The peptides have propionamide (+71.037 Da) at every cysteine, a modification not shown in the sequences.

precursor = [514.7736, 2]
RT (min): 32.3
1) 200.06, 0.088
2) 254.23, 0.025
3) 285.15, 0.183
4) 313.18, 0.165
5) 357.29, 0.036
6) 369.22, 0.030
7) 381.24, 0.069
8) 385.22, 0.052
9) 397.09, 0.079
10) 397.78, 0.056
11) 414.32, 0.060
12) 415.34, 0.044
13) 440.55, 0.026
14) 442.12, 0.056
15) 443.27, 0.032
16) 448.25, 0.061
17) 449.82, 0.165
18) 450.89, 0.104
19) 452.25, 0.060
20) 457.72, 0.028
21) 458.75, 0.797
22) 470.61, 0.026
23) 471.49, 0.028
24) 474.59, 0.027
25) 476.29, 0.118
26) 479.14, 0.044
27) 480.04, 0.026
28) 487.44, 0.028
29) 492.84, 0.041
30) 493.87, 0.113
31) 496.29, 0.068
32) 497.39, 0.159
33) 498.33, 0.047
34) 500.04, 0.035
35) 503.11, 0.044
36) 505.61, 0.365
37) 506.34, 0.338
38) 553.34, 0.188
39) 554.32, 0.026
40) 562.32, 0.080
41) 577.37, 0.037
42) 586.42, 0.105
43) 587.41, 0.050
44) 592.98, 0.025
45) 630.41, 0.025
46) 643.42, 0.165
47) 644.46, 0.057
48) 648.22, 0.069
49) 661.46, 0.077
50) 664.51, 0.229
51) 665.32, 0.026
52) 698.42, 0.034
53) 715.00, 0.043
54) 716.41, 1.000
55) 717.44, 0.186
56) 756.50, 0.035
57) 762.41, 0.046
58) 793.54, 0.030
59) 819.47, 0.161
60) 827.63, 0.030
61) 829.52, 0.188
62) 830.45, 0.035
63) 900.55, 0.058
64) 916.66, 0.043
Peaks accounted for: 381.24 is y3 | 452.25 is y4 | 553.34 is y5 | 716.41 is y6 | 829.52 is y7 | 900.55 is y8 | 200.06 is b3 | 313.18 is b4 | 476.29 is b5 | 577.37 is b6 | 698.42 is y6-H2O | 630.41 is b7-H2O | 285.15 is a4 | 448.25 is a5 | 505.61 is parent-H2O^2 | 554.32 is y5 isotope | 717.44 is y6 isotope | 830.45 is y7 isotope
Best candidate: AGAIYTASFK
Probability correct: 99%
Modified residues: none
Formula: C48H73N11O14
Theoretical neutral mass: 1027.5338 Da
Mass error: -1.2 ppm
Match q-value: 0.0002
Observed mass: 1027.533 Da
Order taken from the database: A1-G2, S8-K10

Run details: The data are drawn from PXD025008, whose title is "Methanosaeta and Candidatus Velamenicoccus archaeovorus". Differential ultracentrifugation (10 000 S and 100 S), protein extraction, SDS-PAGE with 10 slices per lane, in-gel trypsin digestion, C18 ZipTip cleanup, Easy-nLC II nano-HPLC with LTQ Orbitrap Velos MS/MS. Digestion protease: trypsin. Spectra from LTQ Orbitrap Velos, fragmentation method CID. Fragment masses are of low resolution, good to about 0.5 m/z.